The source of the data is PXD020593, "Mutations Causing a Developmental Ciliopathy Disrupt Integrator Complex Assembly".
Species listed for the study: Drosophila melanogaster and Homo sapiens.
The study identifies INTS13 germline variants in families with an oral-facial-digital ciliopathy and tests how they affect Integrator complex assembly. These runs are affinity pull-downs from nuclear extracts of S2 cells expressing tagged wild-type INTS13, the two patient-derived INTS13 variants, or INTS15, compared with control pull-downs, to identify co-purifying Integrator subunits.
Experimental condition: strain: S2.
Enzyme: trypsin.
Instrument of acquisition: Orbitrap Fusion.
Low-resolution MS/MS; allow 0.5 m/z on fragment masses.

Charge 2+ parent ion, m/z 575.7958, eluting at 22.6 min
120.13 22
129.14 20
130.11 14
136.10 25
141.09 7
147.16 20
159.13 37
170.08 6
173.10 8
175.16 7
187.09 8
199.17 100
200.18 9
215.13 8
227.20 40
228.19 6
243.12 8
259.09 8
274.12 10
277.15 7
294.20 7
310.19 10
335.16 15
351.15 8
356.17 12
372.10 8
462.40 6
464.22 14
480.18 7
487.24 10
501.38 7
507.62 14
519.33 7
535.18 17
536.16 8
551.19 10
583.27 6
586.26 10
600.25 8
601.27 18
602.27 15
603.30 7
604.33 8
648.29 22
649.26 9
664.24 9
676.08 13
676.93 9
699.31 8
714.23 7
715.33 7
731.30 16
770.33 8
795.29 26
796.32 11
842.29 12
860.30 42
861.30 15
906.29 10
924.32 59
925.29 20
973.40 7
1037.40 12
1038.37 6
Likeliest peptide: LLEMLAEGM[+15.9949]K [high]; alternatively LLEM[+15.9949]LAEGMK [very low]
Modified residues: oxidation on M9
Mass error: -0.3 ppm
Cleavages seen: 9 of 9
Species: Drosophila melanogaster
Residues whose order the peaks leave open: none
Assignments, assuming the first:
mz,ion
147.16,y1
294.20,y2
351.15,y3
480.18,y4
551.19,y5
664.24,y6
795.29,y7
924.32,y8
1037.40,y9
519.33,y9(2+)
227.20,b2
356.17,b3
487.24,b4
600.25,b5
129.14,y1-H2O
277.15,y2-NH3
583.27,b5-NH3
199.17,a2
796.32,y7 M+1
925.29,y8 M+1
1038.37,y9 M+1